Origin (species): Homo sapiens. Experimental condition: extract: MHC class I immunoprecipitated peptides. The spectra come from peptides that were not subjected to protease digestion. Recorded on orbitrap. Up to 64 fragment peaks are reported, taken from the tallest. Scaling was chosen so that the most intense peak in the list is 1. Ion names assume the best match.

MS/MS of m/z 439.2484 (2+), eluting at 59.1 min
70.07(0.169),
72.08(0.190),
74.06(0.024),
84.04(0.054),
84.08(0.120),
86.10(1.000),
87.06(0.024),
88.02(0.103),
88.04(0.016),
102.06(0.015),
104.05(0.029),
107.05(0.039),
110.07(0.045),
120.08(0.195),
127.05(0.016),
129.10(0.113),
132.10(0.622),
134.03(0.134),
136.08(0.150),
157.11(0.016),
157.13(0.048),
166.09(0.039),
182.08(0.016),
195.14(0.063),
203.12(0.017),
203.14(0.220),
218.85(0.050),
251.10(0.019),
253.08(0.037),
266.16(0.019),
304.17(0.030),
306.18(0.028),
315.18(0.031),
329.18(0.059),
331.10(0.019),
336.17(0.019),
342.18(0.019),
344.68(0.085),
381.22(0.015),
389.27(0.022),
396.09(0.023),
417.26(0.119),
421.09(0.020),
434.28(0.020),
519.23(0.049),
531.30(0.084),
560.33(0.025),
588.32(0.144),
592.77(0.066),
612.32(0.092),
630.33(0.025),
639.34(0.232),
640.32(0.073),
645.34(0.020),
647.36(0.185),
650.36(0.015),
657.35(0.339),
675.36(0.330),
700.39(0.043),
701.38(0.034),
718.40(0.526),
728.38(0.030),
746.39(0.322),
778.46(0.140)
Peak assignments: 132.10 y1, 203.14 y2, 304.17 b2, 417.26 b3, 531.30 b4, 266.16 b4(2+), 588.32 b5, 675.36 b6, 746.39 b7, 329.18 y4-H2O, 657.35 b6-H2O, 728.38 b7-H2O, 389.27 a3, 560.33 a5, 647.36 a6, 718.40 a7, 86.10 imm(L/I), 87.06 imm(N), 120.08 imm(F)
Proposed sequence: RFINGSAL
How sure: near certain, 99%
Other contenders: none
PTMs: none | Bonds covered: 6 of 7 | Organism: Homo sapiens | Measured neutral mass: 876.482 Da | Order not shown by the fragments: R1-F2